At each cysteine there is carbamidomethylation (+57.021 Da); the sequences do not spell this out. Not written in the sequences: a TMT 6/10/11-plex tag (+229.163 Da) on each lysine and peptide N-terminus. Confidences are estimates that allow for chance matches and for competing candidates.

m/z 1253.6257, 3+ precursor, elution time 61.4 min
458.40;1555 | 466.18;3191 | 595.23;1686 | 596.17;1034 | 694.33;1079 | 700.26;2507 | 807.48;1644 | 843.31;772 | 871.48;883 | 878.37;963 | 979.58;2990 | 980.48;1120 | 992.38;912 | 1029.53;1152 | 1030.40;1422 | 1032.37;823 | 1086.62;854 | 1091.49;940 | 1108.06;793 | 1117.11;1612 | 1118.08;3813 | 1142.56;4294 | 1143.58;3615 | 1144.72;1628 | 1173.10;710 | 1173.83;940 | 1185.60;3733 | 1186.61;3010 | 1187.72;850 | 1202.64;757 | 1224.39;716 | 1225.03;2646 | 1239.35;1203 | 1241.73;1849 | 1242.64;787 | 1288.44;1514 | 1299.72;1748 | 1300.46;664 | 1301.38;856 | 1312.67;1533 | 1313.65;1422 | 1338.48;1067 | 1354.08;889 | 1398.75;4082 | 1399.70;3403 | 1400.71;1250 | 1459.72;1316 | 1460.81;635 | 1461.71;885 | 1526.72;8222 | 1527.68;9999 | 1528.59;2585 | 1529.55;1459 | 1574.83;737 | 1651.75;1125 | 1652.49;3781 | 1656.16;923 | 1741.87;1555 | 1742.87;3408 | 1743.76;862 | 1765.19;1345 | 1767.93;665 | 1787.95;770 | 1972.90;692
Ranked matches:
- LDPQCWGVNVQPYSGSPANFAVYTALVEPHGR 99%
PTMs: only the fixed ones
Monoisotopic mass: 3757.8514 Da
Share of listed intensity explained: 54%
Source protein: Serine hydroxymethyltransferase, cytosolic (SHMT1, P34896)
Protein positions: 106-137
Species: Homo sapiens
Peaks accounted for: b2 (458.40); y4 (466.18); y5 (595.23); y6 (694.33); y7 (807.48); b5 (843.31); y16^2 (871.48); y8 (878.37); y9 (979.58); y9 13C (980.48); b6 (1029.53); b7 (1086.62); y21-H2O^2 (1108.06); y21^2 (1117.11); y10 (1142.56); y10 13C (1143.58); b8 (1185.60); b8 13C (1186.61); b20^2 (1224.39); y11 (1241.73); y11 13C (1242.64); b9 (1299.72); y12 (1312.67); y12 13C (1313.65); b10 (1398.75); b10 13C (1399.70); y13 (1459.72); y13 13C (1460.81); b11 (1526.72); y30^2 (1651.75); y16 (1741.87); y19 (1972.90)

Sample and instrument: The sample analysed here came from Homo sapiens. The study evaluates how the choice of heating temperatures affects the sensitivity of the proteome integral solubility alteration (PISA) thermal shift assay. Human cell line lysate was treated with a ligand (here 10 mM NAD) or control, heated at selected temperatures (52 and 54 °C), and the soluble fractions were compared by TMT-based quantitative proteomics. The sample: material: cell line lysate. Digest: trypsin. Fragmentation was carried out by CID, with Orbitrap Fusion as the instrument. MS2 resolution: low (0.5 m/z tolerance).